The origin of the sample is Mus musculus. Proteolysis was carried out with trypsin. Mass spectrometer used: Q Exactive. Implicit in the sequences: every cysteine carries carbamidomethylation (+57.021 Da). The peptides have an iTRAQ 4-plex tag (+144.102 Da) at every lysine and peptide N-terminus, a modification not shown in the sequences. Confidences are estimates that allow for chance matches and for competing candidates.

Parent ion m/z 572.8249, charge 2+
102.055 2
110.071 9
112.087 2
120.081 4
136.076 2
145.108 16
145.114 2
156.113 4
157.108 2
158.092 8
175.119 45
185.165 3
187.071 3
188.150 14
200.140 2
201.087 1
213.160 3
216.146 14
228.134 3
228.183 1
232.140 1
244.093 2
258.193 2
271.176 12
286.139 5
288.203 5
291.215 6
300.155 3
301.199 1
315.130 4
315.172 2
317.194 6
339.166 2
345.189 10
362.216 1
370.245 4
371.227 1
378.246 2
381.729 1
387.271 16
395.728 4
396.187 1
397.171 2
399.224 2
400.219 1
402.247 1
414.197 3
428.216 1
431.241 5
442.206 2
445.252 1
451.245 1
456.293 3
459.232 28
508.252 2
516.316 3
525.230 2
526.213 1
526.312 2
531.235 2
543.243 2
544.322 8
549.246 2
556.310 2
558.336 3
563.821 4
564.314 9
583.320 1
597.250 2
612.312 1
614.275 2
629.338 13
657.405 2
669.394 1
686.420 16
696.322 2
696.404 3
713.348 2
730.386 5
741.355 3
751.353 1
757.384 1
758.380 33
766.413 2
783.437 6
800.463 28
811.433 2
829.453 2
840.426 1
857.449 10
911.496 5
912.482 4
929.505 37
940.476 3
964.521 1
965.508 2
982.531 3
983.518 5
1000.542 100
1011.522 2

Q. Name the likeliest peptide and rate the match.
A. {"AENLGEVLR": "confident, 99%"}

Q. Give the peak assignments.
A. 102.055 = Imm-E | 112.087 = Imm-R-NH3 | 145.108 = intact tag | 157.108 = y1-H2O | 158.092 = y1-NH3 | 175.119 = y1 | 185.165 = internal-VL-CO | 187.071 = internal-GE | 188.150 = a1 | 200.140 = internal-NL-CO | 213.160 = internal-VL | 216.146 = b1 | 228.134 = internal-NL | 244.093 = internal-EN | 271.176 = y2-NH3 | 286.139 = internal-GEV | 288.203 = y2 | 300.155 = internal-LGE | 317.194 = a2 | 345.189 = b2 | 370.245 = y3-NH3 | 387.271 = y3 | 399.224 = internal-LGEV | 414.197 = internal-ENLG | 431.241 = a3 | 442.206 = b3-NH3 | 459.232 = b3 | 516.316 = y4 | 556.310 = y5-NH3 | 563.821 = precursor-H2O^2 | 564.314 = precursor-NH3^2 | 612.312 = b5-NH3 | 629.338 = b5 | 669.394 = y6-NH3 | 686.420 = y6 | 730.386 = a6 | 741.355 = b6-NH3 | 758.380 = b6 | 783.437 = y7-NH3 | 800.463 = y7 | 829.453 = a7 | 840.426 = b7-NH3 | 857.449 = b7 | 911.496 = y8-H2O | 912.482 = y8-NH3 | 929.505 = y8